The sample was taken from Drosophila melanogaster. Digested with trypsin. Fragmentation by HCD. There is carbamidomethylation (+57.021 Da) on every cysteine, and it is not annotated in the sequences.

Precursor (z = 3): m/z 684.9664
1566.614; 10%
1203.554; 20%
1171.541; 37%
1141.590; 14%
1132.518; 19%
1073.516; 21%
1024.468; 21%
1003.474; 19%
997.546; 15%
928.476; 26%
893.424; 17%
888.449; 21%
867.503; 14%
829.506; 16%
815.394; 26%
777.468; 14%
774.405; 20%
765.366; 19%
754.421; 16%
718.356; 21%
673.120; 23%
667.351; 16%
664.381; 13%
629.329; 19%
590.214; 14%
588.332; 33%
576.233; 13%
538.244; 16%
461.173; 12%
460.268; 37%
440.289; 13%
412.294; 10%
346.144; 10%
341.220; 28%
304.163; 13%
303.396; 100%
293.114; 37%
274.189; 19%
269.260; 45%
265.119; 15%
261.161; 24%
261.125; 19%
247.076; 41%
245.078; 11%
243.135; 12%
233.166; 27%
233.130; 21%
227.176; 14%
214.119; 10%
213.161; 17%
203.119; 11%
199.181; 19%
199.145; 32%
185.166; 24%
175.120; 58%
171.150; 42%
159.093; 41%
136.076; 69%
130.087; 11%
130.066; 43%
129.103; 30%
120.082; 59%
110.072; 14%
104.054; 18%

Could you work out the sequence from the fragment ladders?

The precursor ion (m/z 684.9664, charge 3+) has a neutral mass of 2051.877 Da.

y ladder, starting at 19.018 for water plus a proton, read from the C-terminus:
y1 175.120: +156.102 = R
y2 274.189: +99.069 = V
y3 460.268: +186.079 = W
y4 588.332: +128.064 = Q
y5 774.405: +186.073 = W
y6 888.449: +114.044 = N
y7 1003.474: +115.025 = D
y8 1132.518: +129.044 = E
y9 1203.554: +71.036 = A
Mass difference, last y ion to MH+: 849.33 = a stretch of undetermined residues

b ions: N-terminus first, starting mass one proton (1.007):
b2 247.076: +246.069 = a mass that would fit D + M
b3 346.144: +99.068 = V
b4 461.173: +115.029 = D
b5 590.214: +129.041 = E

Across the two ladders, b 590.214 to the complement of y 1203.554: 260.12 = a mass that would fit L/I + M(+15.99), or P + Y

Partial sequence: [246.069 Da]VDE[260.12 Da]AEDNWQWVR.

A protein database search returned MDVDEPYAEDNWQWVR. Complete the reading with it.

- MD: calculated 246.067, observed 246.069
- PY: calculated 260.116, observed 260.12
Its calculated mass is 2051.868 Da, and the precursor gives 2051.877.

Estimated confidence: very high
Peak assignments: 104.054 -> imm(M), 136.076 -> imm(Y), 159.093 -> imm(W), 175.120 -> y1, 247.076 -> b2, 274.189 -> y2, 346.144 -> b3, 460.268 -> y3, 461.173 -> b4, 576.233 -> internal-PYAED, 588.332 -> y4, 590.214 -> b5, 774.405 -> y5, 888.449 -> y6, 1003.474 -> y7, 1132.518 -> y8, 1203.554 -> y9
Likely co-fragmented peptide: VVFMQMNLMEK, 2+, precursor 685.34. Ions: 199.145 -> b2, 765.366 -> y6, 893.424 -> y7, 1024.468 -> y8, 1171.541 -> y9